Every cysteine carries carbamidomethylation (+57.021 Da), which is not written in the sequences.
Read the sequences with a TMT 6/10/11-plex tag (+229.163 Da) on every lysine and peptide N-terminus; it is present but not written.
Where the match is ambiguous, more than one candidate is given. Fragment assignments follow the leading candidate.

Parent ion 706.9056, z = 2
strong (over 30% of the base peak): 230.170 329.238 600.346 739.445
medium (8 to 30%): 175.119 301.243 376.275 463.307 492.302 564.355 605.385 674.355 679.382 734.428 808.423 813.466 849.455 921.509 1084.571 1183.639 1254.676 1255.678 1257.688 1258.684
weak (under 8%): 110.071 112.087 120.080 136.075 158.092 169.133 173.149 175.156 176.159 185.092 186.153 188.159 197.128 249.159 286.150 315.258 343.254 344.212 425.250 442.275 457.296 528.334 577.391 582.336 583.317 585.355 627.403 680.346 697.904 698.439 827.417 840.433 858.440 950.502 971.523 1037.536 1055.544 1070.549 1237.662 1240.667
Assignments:
376.275 y1
463.307 y2
564.355 y3
679.382 y4
808.423 y5
921.509 y6
1084.571 y7
329.238 b1
492.302 b2
605.385 b3
734.428 b4
849.455 b5
950.502 b6
1037.536 b7
301.243 a1
577.391 a3
697.904 precursor-H2O 2+
136.075 Y immonium
230.170 cleaved tag
Leading candidate: VYLEDTSK (high, 99%)
PTMs: only the fixed ones
Formula: C58[13C]8H107N11[15N]2O20
Monoisotopic mass: 1411.7964 Da
Precursor error: +0.1 ppm
Bond coverage: 7 of 7
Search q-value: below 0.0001
Species: Drosophila melanogaster
Residues the ladder does not order: none

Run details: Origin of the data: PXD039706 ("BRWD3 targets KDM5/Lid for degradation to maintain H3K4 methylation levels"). The sample was prepared from Drosophila melanogaster. Sample details: material: embryos; time: 18-24 h after egg laying; extract: anti-HA immunoprecipitation; mixed conditions: BRWD3-HA IP and Oregon-R control IP, 3 replicates each. Protease used: trypsin. Fragmentation by HCD; spectra measured on Orbitrap Fusion.